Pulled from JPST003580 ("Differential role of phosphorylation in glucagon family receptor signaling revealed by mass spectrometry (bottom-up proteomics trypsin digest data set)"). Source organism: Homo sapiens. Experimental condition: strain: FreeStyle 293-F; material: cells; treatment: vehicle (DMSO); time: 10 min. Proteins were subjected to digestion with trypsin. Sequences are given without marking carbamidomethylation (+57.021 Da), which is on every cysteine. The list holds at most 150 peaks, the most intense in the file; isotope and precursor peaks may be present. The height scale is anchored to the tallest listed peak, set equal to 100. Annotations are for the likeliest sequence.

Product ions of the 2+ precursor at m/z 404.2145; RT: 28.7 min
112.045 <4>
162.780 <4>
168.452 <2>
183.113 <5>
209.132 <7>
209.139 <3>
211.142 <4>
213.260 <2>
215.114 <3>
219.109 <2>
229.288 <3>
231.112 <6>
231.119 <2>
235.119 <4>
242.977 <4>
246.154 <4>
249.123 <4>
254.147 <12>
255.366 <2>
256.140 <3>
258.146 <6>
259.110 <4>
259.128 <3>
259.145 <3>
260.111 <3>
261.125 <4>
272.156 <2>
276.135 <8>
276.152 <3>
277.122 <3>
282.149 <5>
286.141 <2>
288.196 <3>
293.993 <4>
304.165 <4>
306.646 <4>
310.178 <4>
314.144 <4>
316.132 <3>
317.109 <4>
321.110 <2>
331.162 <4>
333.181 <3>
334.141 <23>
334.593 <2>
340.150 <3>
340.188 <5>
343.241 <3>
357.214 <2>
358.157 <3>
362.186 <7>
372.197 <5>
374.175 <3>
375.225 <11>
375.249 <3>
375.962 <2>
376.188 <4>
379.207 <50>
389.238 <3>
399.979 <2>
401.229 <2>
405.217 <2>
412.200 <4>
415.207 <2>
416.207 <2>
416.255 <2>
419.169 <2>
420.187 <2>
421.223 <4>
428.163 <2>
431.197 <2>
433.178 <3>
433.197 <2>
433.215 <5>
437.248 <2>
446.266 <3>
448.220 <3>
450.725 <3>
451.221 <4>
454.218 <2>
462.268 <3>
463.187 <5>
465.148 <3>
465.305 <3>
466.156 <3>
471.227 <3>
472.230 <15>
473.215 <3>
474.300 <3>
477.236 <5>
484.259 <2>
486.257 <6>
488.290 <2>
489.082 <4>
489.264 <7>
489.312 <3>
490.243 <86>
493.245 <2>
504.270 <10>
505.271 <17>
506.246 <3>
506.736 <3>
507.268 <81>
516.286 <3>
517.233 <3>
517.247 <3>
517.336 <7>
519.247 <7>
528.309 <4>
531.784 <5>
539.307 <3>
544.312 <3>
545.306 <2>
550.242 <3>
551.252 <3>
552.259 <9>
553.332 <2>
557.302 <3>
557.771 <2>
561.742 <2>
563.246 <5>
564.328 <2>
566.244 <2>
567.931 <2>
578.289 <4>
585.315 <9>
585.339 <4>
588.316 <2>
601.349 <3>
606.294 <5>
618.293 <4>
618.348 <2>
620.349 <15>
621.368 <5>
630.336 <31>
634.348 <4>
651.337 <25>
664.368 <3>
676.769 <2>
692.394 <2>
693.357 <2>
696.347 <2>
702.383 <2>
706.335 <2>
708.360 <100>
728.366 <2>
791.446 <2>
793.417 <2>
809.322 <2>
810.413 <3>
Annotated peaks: 276.152 y2 +EK; 375.225 y3 +V; 504.270 y4 +E; 651.337 y5 +F; 708.360 y6 +G; 304.165 b3 +VGF; 433.215 b4 +E; 258.146 y2-H2O; 259.128 y2-NH3; 357.214 y3-H2O; 486.257 y4-H2O; 415.207 b4-H2O; 405.217 a4; 316.132 int(GFE-H2O); 334.141 int(GFE); 376.188 int(FEV)
Sequence: VGFEVEK [near certain]
PTMs: none
Precursor mass error: -3.7 ppm
Matched intensity: 22%
Cleavages seen: 5 of 6
Neutral mass: 806.414 Da